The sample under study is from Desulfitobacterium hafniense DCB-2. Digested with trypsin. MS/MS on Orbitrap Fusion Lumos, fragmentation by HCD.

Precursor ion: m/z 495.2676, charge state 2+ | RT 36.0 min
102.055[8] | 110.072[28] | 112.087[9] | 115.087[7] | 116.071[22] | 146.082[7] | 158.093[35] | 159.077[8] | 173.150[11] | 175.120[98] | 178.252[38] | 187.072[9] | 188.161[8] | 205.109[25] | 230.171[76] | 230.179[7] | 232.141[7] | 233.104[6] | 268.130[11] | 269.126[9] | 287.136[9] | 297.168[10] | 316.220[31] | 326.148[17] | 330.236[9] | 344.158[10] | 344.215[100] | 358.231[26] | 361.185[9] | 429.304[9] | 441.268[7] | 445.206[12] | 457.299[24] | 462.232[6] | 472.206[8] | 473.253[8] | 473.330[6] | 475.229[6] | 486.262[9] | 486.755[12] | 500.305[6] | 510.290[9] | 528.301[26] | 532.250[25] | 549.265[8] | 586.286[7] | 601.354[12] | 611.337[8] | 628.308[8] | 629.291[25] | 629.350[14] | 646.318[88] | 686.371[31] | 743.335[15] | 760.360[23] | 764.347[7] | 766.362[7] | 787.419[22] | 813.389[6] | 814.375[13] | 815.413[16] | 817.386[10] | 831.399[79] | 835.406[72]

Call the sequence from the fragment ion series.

The uncharged mass of the precursor at m/z 495.2676 (2+) is 988.521 Da.

y series read C-terminus first; origin at water plus a proton (19.018):
y1 175.120: +156.102 = R
y? 361.185: +186.065 = a gap (could be W, or A + D, or E + G, in either order)
y? 462.232: +101.047 = T
y? 549.265: +87.033 = S
y? 646.318: +97.053 = P
MH+ minus the last y ion: 343.21 = N with the terminal +229.16

b ladder from the N-terminus, baseline proton = 1.007:
b1 344.215: +343.208 = N with the terminal +229.16
b2 441.268: +97.053 = P
b3 528.301: +87.033 = S
b4 629.350: +101.049 = T
b5 686.371: +57.021 = G
b6 815.413: +129.042 = E
MH+ - H2O - last b ion: 156.10 = R

The peptide [TMT6plex]-NPSTGER is the match, with a theoretical mass of 988.514 Da.

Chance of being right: 0.99
Peak assignments:
| m/z | ion |
|---|---|
| 102.055 | E immonium |
| 112.087 | R-NH3 immonium |
| 158.093 | y1-NH3 |
| 159.077 | internal-TG |
| 175.120 | y1 |
| 187.072 | internal-GE |
| 230.171 | cleaved tag |
| 287.136 | y2-NH3 |
| 316.220 | a1 |
| 344.158 | y3-NH3 |
| 344.215 | b1 |
| 361.185 | y3 |
| 441.268 | b2 |
| 445.206 | y4-NH3 |
| 462.232 | y4 |
| 472.206 | internal-PSTGE |
| 486.262 | parent-H2O(2+) |
| 486.755 | parent-NH3(2+) |
| 500.305 | a3 |
| 510.290 | b3-H2O |
| 528.301 | b3 |
| 549.265 | y5 |
| 601.354 | a4 |
| 611.337 | b4-H2O |
| 628.308 | y6-H2O |
| 629.291 | y6-NH3 |
| 629.350 | b4 |
| 646.318 | y6 |
| 686.371 | b5 |
| 787.419 | a6 |
| 815.413 | b6 |